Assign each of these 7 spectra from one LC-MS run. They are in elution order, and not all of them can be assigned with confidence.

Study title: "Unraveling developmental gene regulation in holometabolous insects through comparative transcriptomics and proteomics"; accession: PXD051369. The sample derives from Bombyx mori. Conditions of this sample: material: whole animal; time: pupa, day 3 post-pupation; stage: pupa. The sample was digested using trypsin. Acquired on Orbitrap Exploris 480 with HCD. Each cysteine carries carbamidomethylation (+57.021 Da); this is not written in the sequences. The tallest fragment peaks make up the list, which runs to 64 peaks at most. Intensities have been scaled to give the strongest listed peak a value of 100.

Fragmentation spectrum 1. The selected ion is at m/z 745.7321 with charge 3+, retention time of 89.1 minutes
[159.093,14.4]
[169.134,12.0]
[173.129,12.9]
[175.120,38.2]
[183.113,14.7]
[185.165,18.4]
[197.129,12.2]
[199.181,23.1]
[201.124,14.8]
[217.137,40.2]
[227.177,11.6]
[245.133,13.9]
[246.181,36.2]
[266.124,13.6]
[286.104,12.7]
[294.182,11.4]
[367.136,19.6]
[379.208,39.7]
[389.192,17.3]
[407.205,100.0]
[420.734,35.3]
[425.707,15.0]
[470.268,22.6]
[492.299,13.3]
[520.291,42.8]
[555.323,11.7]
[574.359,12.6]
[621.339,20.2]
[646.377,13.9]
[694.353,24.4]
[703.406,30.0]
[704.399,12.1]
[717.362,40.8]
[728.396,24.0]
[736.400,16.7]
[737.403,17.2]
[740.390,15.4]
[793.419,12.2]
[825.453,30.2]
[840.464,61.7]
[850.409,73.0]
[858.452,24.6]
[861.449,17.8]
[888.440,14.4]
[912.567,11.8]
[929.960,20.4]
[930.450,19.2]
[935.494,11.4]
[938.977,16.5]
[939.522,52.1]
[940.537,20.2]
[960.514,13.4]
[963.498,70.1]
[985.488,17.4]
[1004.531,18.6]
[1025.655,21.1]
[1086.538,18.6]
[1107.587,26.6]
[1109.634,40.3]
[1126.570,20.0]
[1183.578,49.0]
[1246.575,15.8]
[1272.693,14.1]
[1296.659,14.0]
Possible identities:
1. [Delta:H(2)C(2)]-VGSHITGGDLYGIVHENTLVK, weak
Interpreted peaks:
[159.093,14.4] unassigned
[169.134,12.0] unassigned
[173.129,12.9] unassigned
[175.120,38.2] unassigned
[183.113,14.7] b2
[185.165,18.4] unassigned
[197.129,12.2] unassigned
[199.181,23.1] unassigned
[201.124,14.8] unassigned
[217.137,40.2] unassigned
[227.177,11.6] unassigned
[245.133,13.9] unassigned
[246.181,36.2] y2
[266.124,13.6] unassigned
[286.104,12.7] unassigned
[294.182,11.4] unassigned
[367.136,19.6] unassigned
[379.208,39.7] a4
[389.192,17.3] b4-H2O
[407.205,100.0] b4
[420.734,35.3] y7^2
[425.707,15.0] b9^2
[470.268,22.6] y8^2
[492.299,13.3] unassigned
[520.291,42.8] b5
[555.323,11.7] y10^2
[574.359,12.6] y5
[621.339,20.2] b6
[646.377,13.9] unassigned
[694.353,24.4] unassigned
[703.406,30.0] y6
[704.399,12.1] unassigned
[717.362,40.8] b8-H2O
[728.396,24.0] unassigned
[736.400,16.7] unassigned
[737.403,17.2] unassigned
[740.390,15.4] unassigned
[793.419,12.2] unassigned
[825.453,30.2] unassigned
[840.464,61.7] y7
[850.409,73.0] b9
[858.452,24.6] y16^2
[861.449,17.8] unassigned
[888.440,14.4] b17^2
[912.567,11.8] unassigned
[929.960,20.4] b18-H2O^2
[930.450,19.2] b18-NH3^2
[935.494,11.4] a10
[938.977,16.5] b18^2
[939.522,52.1] y8
[940.537,20.2] unassigned
[960.514,13.4] unassigned
[963.498,70.1] b10
[985.488,17.4] unassigned
[1004.531,18.6] unassigned
[1025.655,21.1] unassigned
[1086.538,18.6] unassigned
[1107.587,26.6] unassigned
[1109.634,40.3] y10
[1126.570,20.0] b11
[1183.578,49.0] b12
[1246.575,15.8] unassigned
[1272.693,14.1] y11
[1296.659,14.0] b13

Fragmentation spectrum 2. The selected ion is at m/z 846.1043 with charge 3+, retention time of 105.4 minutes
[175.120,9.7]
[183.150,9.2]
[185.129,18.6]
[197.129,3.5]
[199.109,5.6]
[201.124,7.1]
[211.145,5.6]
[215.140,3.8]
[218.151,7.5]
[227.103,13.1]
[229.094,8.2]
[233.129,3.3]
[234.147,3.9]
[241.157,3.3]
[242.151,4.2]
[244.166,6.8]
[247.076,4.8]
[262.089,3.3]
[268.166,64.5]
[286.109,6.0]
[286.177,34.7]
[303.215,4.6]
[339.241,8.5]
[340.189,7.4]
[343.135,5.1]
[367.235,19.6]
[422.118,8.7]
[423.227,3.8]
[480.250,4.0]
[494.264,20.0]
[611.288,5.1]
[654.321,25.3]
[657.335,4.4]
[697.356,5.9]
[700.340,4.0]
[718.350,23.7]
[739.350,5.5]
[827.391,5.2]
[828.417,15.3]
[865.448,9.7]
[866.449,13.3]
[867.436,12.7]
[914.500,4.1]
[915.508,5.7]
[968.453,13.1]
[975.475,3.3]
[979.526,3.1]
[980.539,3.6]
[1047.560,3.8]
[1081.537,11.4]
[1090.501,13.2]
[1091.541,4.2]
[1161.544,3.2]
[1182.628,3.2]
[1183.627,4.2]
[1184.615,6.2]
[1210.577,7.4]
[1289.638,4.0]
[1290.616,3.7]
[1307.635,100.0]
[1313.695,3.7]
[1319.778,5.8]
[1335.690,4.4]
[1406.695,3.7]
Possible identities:
1. NNNVIFNNAAKGLATVENLDFEK at M+1, very weak
Interpreted peaks:
[175.120,9.7] unassigned
[183.150,9.2] unassigned
[185.129,18.6] unassigned
[197.129,3.5] unassigned
[199.109,5.6] unassigned
[201.124,7.1] unassigned
[211.145,5.6] unassigned
[215.140,3.8] unassigned
[218.151,7.5] unassigned
[227.103,13.1] unassigned
[229.094,8.2] b2
[233.129,3.3] unassigned
[234.147,3.9] unassigned
[241.157,3.3] unassigned
[242.151,4.2] unassigned
[244.166,6.8] unassigned
[247.076,4.8] unassigned
[262.089,3.3] unassigned
[268.166,64.5] unassigned
[286.109,6.0] unassigned
[286.177,34.7] unassigned
[303.215,4.6] unassigned
[339.241,8.5] unassigned
[340.189,7.4] unassigned
[343.135,5.1] b3
[367.235,19.6] unassigned
[422.118,8.7] unassigned
[423.227,3.8] y3
[480.250,4.0] unassigned
[494.264,20.0] unassigned
[611.288,5.1] unassigned
[654.321,25.3] unassigned
[657.335,4.4] unassigned
[697.356,5.9] unassigned
[700.340,4.0] unassigned
[718.350,23.7] unassigned
[739.350,5.5] unassigned
[827.391,5.2] unassigned
[828.417,15.3] unassigned
[865.448,9.7] unassigned
[866.449,13.3] unassigned
[867.436,12.7] unassigned
[914.500,4.1] unassigned
[915.508,5.7] unassigned
[968.453,13.1] unassigned
[975.475,3.3] y8-H2O
[979.526,3.1] unassigned
[980.539,3.6] unassigned
[1047.560,3.8] y19^2
[1081.537,11.4] unassigned
[1090.501,13.2] unassigned
[1091.541,4.2] unassigned
[1161.544,3.2] unassigned
[1182.628,3.2] b11-H2O
[1183.627,4.2] b11-H2O+i
[1184.615,6.2] unassigned
[1210.577,7.4] unassigned
[1289.638,4.0] unassigned
[1290.616,3.7] unassigned
[1307.635,100.0] unassigned
[1313.695,3.7] unassigned
[1319.778,5.8] unassigned
[1335.690,4.4] y12
[1406.695,3.7] unassigned

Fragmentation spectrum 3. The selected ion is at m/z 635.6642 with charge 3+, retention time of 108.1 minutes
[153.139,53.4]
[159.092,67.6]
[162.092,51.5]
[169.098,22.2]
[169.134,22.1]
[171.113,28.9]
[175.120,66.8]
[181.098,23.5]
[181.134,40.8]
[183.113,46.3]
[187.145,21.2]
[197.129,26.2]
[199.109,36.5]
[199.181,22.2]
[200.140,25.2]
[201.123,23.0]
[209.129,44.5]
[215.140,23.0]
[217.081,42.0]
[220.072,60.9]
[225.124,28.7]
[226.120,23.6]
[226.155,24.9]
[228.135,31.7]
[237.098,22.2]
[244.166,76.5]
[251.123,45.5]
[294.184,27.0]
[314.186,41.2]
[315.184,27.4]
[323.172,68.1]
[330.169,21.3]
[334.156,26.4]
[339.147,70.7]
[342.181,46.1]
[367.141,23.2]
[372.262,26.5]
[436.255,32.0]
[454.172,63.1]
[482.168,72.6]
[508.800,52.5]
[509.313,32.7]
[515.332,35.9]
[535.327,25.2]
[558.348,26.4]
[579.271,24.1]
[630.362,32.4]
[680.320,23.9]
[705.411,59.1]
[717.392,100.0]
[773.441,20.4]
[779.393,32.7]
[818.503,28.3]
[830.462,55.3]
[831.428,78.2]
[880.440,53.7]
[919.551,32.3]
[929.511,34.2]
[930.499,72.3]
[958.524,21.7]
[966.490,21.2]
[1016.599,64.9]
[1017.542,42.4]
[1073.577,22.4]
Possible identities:
1. SEIFQNLN[Deamidated]GALSDVQLR, strong
Modifications: deamidation on N8
Calculated mass: 1903.9640 Da
Mass error: +3.6 ppm
Residues the ladder does not order: S1-E2, F4-L7, G9-A10, V14-L16
Interpreted peaks:
[153.139,53.4] unassigned
[159.092,67.6] unassigned
[162.092,51.5] unassigned
[169.098,22.2] unassigned
[169.134,22.1] unassigned
[171.113,28.9] unassigned
[175.120,66.8] y1
[181.098,23.5] unassigned
[181.134,40.8] unassigned
[183.113,46.3] unassigned
[187.145,21.2] unassigned
[197.129,26.2] unassigned
[199.109,36.5] unassigned
[199.181,22.2] unassigned
[200.140,25.2] unassigned
[201.123,23.0] unassigned
[209.129,44.5] unassigned
[215.140,23.0] unassigned
[217.081,42.0] b2
[220.072,60.9] unassigned
[225.124,28.7] unassigned
[226.120,23.6] unassigned
[226.155,24.9] unassigned
[228.135,31.7] unassigned
[237.098,22.2] unassigned
[244.166,76.5] unassigned
[251.123,45.5] unassigned
[294.184,27.0] unassigned
[314.186,41.2] unassigned
[315.184,27.4] unassigned
[323.172,68.1] unassigned
[330.169,21.3] b3
[334.156,26.4] unassigned
[339.147,70.7] unassigned
[342.181,46.1] unassigned
[367.141,23.2] unassigned
[372.262,26.5] unassigned
[436.255,32.0] unassigned
[454.172,63.1] unassigned
[482.168,72.6] unassigned
[508.800,52.5] unassigned
[509.313,32.7] unassigned
[515.332,35.9] y4
[535.327,25.2] unassigned
[558.348,26.4] unassigned
[579.271,24.1] unassigned
[630.362,32.4] y5
[680.320,23.9] unassigned
[705.411,59.1] unassigned
[717.392,100.0] y6
[773.441,20.4] unassigned
[779.393,32.7] y14-H2O^2
[818.503,28.3] unassigned
[830.462,55.3] y7
[831.428,78.2] unassigned
[880.440,53.7] unassigned
[919.551,32.3] unassigned
[929.511,34.2] unassigned
[930.499,72.3] unassigned
[958.524,21.7] y9
[966.490,21.2] unassigned
[1016.599,64.9] unassigned
[1017.542,42.4] unassigned
[1073.577,22.4] y10

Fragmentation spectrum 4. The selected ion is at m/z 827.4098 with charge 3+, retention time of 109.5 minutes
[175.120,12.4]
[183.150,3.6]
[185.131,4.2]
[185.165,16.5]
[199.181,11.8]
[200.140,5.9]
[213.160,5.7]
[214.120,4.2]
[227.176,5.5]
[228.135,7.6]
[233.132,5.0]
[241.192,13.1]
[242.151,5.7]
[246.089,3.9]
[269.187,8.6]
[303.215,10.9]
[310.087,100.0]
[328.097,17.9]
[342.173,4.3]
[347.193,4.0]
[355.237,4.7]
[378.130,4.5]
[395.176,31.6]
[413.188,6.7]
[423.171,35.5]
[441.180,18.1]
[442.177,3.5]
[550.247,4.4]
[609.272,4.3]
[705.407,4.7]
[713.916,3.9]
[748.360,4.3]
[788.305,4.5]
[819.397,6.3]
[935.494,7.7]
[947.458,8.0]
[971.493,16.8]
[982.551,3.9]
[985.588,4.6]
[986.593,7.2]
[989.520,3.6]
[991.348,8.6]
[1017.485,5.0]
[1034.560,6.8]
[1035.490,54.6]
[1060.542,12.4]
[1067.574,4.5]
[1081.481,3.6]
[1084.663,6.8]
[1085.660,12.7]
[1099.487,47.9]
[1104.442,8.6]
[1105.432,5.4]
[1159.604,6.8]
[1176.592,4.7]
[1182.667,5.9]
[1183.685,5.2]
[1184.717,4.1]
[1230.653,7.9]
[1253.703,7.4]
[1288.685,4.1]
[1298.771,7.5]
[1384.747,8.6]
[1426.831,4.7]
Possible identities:
1. AHFNM[Oxidation]DDSGILNLVNVEFVAEK at M+2, very weak
Interpreted peaks:
[175.120,12.4] unassigned
[183.150,3.6] unassigned
[185.131,4.2] unassigned
[185.165,16.5] unassigned
[199.181,11.8] unassigned
[200.140,5.9] unassigned
[213.160,5.7] unassigned
[214.120,4.2] unassigned
[227.176,5.5] unassigned
[228.135,7.6] unassigned
[233.132,5.0] unassigned
[241.192,13.1] unassigned
[242.151,5.7] unassigned
[246.089,3.9] unassigned
[269.187,8.6] unassigned
[303.215,10.9] unassigned
[310.087,100.0] unassigned
[328.097,17.9] unassigned
[342.173,4.3] unassigned
[347.193,4.0] y3
[355.237,4.7] unassigned
[378.130,4.5] unassigned
[395.176,31.6] unassigned
[413.188,6.7] unassigned
[423.171,35.5] unassigned
[441.180,18.1] unassigned
[442.177,3.5] unassigned
[550.247,4.4] unassigned
[609.272,4.3] b11^2
[705.407,4.7] unassigned
[713.916,3.9] unassigned
[748.360,4.3] unassigned
[788.305,4.5] unassigned
[819.397,6.3] unassigned
[935.494,7.7] y8
[947.458,8.0] unassigned
[971.493,16.8] unassigned
[982.551,3.9] unassigned
[985.588,4.6] unassigned
[986.593,7.2] unassigned
[989.520,3.6] unassigned
[991.348,8.6] b9
[1017.485,5.0] unassigned
[1034.560,6.8] y9
[1035.490,54.6] unassigned
[1060.542,12.4] unassigned
[1067.574,4.5] unassigned
[1081.481,3.6] unassigned
[1084.663,6.8] unassigned
[1085.660,12.7] unassigned
[1099.487,47.9] unassigned
[1104.442,8.6] b10
[1105.432,5.4] unassigned
[1159.604,6.8] unassigned
[1176.592,4.7] unassigned
[1182.667,5.9] unassigned
[1183.685,5.2] unassigned
[1184.717,4.1] unassigned
[1230.653,7.9] unassigned
[1253.703,7.4] unassigned
[1288.685,4.1] unassigned
[1298.771,7.5] unassigned
[1384.747,8.6] unassigned
[1426.831,4.7] unassigned

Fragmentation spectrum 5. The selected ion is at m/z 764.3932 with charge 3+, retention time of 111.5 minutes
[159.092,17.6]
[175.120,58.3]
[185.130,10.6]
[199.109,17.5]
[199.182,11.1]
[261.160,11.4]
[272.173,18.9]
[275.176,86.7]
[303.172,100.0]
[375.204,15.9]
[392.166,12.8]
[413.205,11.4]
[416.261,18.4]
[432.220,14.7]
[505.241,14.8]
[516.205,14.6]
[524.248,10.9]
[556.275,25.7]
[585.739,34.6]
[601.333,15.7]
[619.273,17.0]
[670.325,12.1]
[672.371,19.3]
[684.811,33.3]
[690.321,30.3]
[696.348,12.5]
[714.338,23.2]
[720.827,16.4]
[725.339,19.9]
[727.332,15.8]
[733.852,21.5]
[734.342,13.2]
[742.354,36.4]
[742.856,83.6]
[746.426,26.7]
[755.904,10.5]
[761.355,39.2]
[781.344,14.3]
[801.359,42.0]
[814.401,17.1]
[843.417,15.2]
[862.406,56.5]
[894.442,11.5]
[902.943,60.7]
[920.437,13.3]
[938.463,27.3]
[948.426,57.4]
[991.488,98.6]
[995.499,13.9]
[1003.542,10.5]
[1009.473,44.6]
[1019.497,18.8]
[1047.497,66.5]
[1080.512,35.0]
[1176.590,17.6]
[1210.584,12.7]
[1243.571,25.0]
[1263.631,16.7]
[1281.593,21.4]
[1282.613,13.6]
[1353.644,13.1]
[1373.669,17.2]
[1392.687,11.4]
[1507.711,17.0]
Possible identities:
1. [Acetyl]-IFIAPTVDESGKPLSFDEQR, weak
Interpreted peaks:
[159.092,17.6] unassigned
[175.120,58.3] y1
[185.130,10.6] unassigned
[199.109,17.5] unassigned
[199.182,11.1] unassigned
[261.160,11.4] unassigned
[272.173,18.9] unassigned
[275.176,86.7] a2
[303.172,100.0] b2
[375.204,15.9] unassigned
[392.166,12.8] unassigned
[413.205,11.4] internal-PTVD
[416.261,18.4] b3
[432.220,14.7] y3
[505.241,14.8] unassigned
[516.205,14.6] unassigned
[524.248,10.9] unassigned
[556.275,25.7] unassigned
[585.739,34.6] unassigned
[601.333,15.7] unassigned
[619.273,17.0] unassigned
[670.325,12.1] unassigned
[672.371,19.3] unassigned
[684.811,33.3] unassigned
[690.321,30.3] unassigned
[696.348,12.5] unassigned
[714.338,23.2] unassigned
[720.827,16.4] unassigned
[725.339,19.9] unassigned
[727.332,15.8] unassigned
[733.852,21.5] unassigned
[734.342,13.2] unassigned
[742.354,36.4] unassigned
[742.856,83.6] unassigned
[746.426,26.7] unassigned
[755.904,10.5] b14^2
[761.355,39.2] unassigned
[781.344,14.3] y6
[801.359,42.0] unassigned
[814.401,17.1] unassigned
[843.417,15.2] unassigned
[862.406,56.5] unassigned
[894.442,11.5] y7
[902.943,60.7] y16^2
[920.437,13.3] unassigned
[938.463,27.3] y17^2
[948.426,57.4] unassigned
[991.488,98.6] y8
[995.499,13.9] unassigned
[1003.542,10.5] unassigned
[1009.473,44.6] unassigned
[1019.497,18.8] unassigned
[1047.497,66.5] unassigned
[1080.512,35.0] unassigned
[1176.590,17.6] y10
[1210.584,12.7] unassigned
[1243.571,25.0] unassigned
[1263.631,16.7] y11
[1281.593,21.4] unassigned
[1282.613,13.6] unassigned
[1353.644,13.1] unassigned
[1373.669,17.2] unassigned
[1392.687,11.4] y12
[1507.711,17.0] y13

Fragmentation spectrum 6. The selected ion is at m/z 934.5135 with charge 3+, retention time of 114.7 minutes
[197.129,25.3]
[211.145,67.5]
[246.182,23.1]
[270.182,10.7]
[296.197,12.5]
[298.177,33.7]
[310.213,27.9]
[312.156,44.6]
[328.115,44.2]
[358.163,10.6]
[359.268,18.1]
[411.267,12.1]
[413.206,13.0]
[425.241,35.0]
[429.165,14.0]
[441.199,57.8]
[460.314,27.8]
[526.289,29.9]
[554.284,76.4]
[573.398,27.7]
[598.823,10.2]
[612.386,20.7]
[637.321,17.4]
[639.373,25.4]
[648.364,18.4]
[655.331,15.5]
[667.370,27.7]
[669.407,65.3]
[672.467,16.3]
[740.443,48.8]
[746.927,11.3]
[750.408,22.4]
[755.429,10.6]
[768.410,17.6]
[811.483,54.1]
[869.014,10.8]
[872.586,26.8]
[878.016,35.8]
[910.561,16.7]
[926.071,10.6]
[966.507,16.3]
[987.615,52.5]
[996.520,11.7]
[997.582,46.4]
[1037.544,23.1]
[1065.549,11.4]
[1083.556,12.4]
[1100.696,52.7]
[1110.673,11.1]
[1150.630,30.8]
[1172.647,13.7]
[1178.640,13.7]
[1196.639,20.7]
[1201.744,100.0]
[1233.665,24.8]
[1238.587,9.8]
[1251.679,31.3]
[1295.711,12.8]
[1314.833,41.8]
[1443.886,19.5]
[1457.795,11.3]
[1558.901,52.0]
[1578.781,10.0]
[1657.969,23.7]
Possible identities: none found

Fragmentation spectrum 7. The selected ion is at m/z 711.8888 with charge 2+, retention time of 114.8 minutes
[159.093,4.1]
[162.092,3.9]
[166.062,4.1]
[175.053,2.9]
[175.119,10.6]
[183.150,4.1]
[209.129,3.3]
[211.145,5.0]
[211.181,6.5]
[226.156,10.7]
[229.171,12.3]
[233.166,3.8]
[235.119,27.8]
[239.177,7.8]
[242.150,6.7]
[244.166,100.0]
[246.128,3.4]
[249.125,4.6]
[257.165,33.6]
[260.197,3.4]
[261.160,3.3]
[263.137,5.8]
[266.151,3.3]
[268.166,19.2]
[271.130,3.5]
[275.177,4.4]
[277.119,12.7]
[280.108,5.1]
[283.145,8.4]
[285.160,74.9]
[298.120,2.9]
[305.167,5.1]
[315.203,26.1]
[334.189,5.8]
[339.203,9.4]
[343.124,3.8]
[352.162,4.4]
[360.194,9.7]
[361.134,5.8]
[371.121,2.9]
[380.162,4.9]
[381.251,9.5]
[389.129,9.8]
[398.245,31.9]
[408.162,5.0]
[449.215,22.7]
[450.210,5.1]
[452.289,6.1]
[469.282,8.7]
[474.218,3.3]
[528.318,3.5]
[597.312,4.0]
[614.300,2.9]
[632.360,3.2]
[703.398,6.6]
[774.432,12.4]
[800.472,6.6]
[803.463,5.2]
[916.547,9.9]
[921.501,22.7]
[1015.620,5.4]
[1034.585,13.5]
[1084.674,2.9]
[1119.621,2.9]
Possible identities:
1. [Acetyl]-YAMVIVSSILER, weak
Interpreted peaks:
[159.093,4.1] unassigned
[162.092,3.9] unassigned
[166.062,4.1] unassigned
[175.053,2.9] unassigned
[175.119,10.6] y1
[183.150,4.1] unassigned
[209.129,3.3] unassigned
[211.145,5.0] unassigned
[211.181,6.5] unassigned
[226.156,10.7] unassigned
[229.171,12.3] unassigned
[233.166,3.8] unassigned
[235.119,27.8] unassigned
[239.177,7.8] unassigned
[242.150,6.7] unassigned
[244.166,100.0] unassigned
[246.128,3.4] unassigned
[249.125,4.6] a2
[257.165,33.6] unassigned
[260.197,3.4] unassigned
[261.160,3.3] unassigned
[263.137,5.8] unassigned
[266.151,3.3] unassigned
[268.166,19.2] unassigned
[271.130,3.5] unassigned
[275.177,4.4] unassigned
[277.119,12.7] b2
[280.108,5.1] unassigned
[283.145,8.4] unassigned
[285.160,74.9] unassigned
[298.120,2.9] unassigned
[305.167,5.1] unassigned
[315.203,26.1] unassigned
[334.189,5.8] unassigned
[339.203,9.4] unassigned
[343.124,3.8] unassigned
[352.162,4.4] unassigned
[360.194,9.7] unassigned
[361.134,5.8] unassigned
[371.121,2.9] unassigned
[380.162,4.9] a3
[381.251,9.5] unassigned
[389.129,9.8] unassigned
[398.245,31.9] unassigned
[408.162,5.0] b3
[449.215,22.7] unassigned
[450.210,5.1] unassigned
[452.289,6.1] unassigned
[469.282,8.7] unassigned
[474.218,3.3] unassigned
[528.318,3.5] unassigned
[597.312,4.0] unassigned
[614.300,2.9] unassigned
[632.360,3.2] unassigned
[703.398,6.6] unassigned
[774.432,12.4] unassigned
[800.472,6.6] unassigned
[803.463,5.2] y7
[916.547,9.9] y8
[921.501,22.7] unassigned
[1015.620,5.4] y9
[1034.585,13.5] unassigned
[1084.674,2.9] unassigned
[1119.621,2.9] b10